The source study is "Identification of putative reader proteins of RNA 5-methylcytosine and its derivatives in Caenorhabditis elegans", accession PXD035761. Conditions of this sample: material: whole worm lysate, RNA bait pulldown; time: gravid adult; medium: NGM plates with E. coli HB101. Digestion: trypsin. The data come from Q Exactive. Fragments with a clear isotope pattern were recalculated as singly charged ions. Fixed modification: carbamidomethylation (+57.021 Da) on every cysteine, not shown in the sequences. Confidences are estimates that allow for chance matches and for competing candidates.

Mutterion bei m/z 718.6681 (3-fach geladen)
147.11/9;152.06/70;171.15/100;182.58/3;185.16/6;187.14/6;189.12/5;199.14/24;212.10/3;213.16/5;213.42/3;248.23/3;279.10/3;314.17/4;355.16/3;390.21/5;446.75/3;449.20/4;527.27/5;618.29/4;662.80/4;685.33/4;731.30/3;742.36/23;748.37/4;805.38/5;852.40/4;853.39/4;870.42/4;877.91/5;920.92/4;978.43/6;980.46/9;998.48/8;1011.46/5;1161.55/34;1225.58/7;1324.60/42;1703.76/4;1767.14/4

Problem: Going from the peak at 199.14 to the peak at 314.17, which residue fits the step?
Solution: Measured gap 115.03 versus residue mass 115.03: a match to aspartate (D).

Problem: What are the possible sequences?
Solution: VVDSGSN(+0.98)GIYYQQGGTHGWK (0.95)

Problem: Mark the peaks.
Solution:
171.15: a(2)+
1324.60: y(11)+
1161.55: y(10)+
199.14: b(2)+
742.36: y(7)+
980.46: y(9)-H2O+
147.11: y(1)+
998.48: y(9)+
978.43: y(18)++
390.21: y(3)+
805.38: y(14)++
527.27: y(4)+
314.17: b(3)+
662.80: y(11)++
870.42: y(8)+
852.40: y(8)-H2O+
920.92: y(17)++
685.33: y(6)+
853.39: y(8)-NH3+
449.20: internal N(+0.98)GIY

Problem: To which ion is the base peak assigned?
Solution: The m/z 171.15 peak is a(2)+, meaning the first 2 residues (VV), charge 1+, minus CO.

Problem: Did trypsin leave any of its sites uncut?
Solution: There are none.